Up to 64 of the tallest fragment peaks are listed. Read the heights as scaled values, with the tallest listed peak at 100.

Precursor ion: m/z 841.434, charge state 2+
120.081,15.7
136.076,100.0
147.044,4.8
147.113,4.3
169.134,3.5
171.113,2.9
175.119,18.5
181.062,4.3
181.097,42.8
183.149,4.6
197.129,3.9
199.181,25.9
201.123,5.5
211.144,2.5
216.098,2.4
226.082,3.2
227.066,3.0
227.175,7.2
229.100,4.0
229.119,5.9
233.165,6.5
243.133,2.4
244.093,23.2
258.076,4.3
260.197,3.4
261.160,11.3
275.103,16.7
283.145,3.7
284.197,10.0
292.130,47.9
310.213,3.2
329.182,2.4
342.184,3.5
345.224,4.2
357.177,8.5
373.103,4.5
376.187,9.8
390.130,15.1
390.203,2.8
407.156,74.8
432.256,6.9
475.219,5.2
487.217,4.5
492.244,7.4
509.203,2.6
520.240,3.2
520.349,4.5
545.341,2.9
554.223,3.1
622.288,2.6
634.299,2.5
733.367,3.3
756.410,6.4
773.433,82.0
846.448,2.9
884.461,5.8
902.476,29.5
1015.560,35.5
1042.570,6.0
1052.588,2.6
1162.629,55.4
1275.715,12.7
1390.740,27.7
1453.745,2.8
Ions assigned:
175.12 → y1
345.22 → y3
432.26 → y4
545.34 → y5
773.43 → y7
902.48 → y8
1015.56 → y9
1162.63 → y10
1275.72 → y11
1390.74 → y12
292.13 → b2
407.16 → b3
520.24 → b4
756.41 → y7-NH3
884.46 → y8-H2O
275.10 → b2-NH3
390.13 → b3-NH3
492.24 → a4
171.11 → int(GL)
201.12 → int(LS)
216.10 → int(QD-CO)
229.10 → int(PM)
229.12 → int(DI)
233.17 → int(IF-CO)
243.13 → int(LE)
244.09 → int(QD)
261.16 → int(IF)
342.18 → int(PML)
357.18 → int(QDI)
376.19 → int(DIF)
390.20 → int(FLE)
120.08 → immonium F
136.08 → immonium Y
Putative IDs:
* YQDIFLEPMLSGLR, probability 99%
Modified residues: none
Elemental formula: C77H120N18O22S
Theoretical neutral mass: 1680.8545 Da
Explained intensity: 78%
Bonds covered: 10 of 13
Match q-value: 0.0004
Protein: Importin-5 (LOC118262844, A0A2H1V8C6)
Precursor neutral mass: 1680.853 Da
Order taken from the database: Y1-Q2, P8-M9, G12-L13

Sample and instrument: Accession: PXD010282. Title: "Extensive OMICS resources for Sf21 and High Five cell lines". The study covers Spodoptera frugiperda and Trichoplusia ni. Sample conditions: strain: Sf21; material: cells; extract: tryptic peptides, high pH reversed-phase prefractionated; method: MaxQuant Andromeda peak list, HCD FTMS. The enzyme used for digestion was trypsin. Charge deconvolution was applied to those fragments whose charge was readable.